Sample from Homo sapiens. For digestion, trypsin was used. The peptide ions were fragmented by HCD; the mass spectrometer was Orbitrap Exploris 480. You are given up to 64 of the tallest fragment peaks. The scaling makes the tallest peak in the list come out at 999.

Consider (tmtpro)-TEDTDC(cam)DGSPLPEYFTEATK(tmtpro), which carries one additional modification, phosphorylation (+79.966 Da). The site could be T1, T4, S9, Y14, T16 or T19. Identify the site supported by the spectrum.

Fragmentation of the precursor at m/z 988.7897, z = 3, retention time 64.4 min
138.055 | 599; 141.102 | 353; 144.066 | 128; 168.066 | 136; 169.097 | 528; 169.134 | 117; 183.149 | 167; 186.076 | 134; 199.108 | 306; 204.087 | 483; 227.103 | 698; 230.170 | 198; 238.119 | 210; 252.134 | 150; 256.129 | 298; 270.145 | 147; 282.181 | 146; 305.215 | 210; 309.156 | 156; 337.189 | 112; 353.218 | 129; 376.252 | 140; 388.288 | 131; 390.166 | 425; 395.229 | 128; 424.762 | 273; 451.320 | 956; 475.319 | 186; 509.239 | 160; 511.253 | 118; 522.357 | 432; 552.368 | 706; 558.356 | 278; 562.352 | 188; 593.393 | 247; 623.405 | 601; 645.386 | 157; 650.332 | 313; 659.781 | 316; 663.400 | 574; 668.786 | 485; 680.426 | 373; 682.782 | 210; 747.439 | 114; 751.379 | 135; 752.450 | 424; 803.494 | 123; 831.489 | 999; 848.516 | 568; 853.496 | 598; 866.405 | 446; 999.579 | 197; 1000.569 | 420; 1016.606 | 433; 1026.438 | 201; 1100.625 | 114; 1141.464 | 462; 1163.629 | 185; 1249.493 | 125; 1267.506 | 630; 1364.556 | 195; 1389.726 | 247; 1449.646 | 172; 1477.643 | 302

For b5 at 866.405, b6 at 1026.438 and b7 at 1141.464, S9 gives a match and placement on T4 gives none. Looking at y7 at 1163.629 and y9 at 1389.726, the match is with S9, not with Y14. The site that agrees with y5 at 853.496, y6 at 1000.569 and y9 at 1389.726 is S9 and not T16. The modification is on S9: (tmtpro)-TEDTDC(cam)DGS(ph)PLPEYFTEATK(tmtpro).

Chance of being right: 90%
Peak annotations: 305.215 cleaved tag, 390.166 internal-PEY, 451.320 y1, 552.368 y2, 623.405 y3, 650.332 b3, 751.379 b4, 752.450 y4, 853.496 y5, 866.405 b5, 1000.569 y6, 1026.438 b6, 1141.464 b7, 1163.629 y7, 1267.506 b9-H3PO4, 1364.556 b10-H3PO4, 1389.726 y9, 1477.643 b11-H3PO4